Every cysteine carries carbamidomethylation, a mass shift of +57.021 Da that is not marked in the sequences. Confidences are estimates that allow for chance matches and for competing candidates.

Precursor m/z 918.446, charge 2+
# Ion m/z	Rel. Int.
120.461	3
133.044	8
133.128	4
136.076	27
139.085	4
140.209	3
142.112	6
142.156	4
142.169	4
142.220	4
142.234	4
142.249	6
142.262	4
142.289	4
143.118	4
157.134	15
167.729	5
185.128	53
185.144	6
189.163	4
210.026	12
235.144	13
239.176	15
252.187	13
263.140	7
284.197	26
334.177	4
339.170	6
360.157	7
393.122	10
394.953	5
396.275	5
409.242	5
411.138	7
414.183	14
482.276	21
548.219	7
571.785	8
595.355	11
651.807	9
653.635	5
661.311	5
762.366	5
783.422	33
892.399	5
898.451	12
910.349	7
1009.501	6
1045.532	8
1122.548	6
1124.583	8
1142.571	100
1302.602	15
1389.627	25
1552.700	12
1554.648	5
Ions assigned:
* 252.187 = y2 +TK[Label:2H(4)]
* 482.276 = y4 +TE
* 595.355 = y5 +I
* 783.422 = y7 +GM
* 898.451 = y8 +D
* 1142.571 = y10 +PF
* 571.785 = y10(2+)
* 1302.602 = y11 +C
* 651.807 = y11(2+)
* 1389.627 = y12 +S
* 1552.700 = y13 +Y
* 185.128 = b2 +IA
* 284.197 = b3 +V
* 133.128 = y1-H2O
* 157.134 = a2
* 235.144 = int. VY-CO
* 263.140 = int. VY
* 334.177 = int. AVY
* 360.157 = int. PFD
* 548.219 = int. PFDGM
* 133.044 = C(cam) immonium
* 136.076 = Y immonium
Best match: IAVYSCPFDGMITETK[Label:2H(4)]
Confidence: very strong, 99%
Matched intensity: 68%; Bond coverage: 10 of 15; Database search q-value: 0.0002; From protein: T-complex protein 1 subunit theta (CCT8, P50990); Protein positions: 239-254; Species: Homo sapiens; Order not fixed by the main ion series: I1-A2, P7-F8, G10-M11, T13-E14, T15-K16

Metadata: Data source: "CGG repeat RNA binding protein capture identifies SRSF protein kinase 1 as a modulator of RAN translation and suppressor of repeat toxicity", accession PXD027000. Sample organism: Homo sapiens. The protease here was trypsin. Instrument: Orbitrap Fusion (fragmentation by HCD).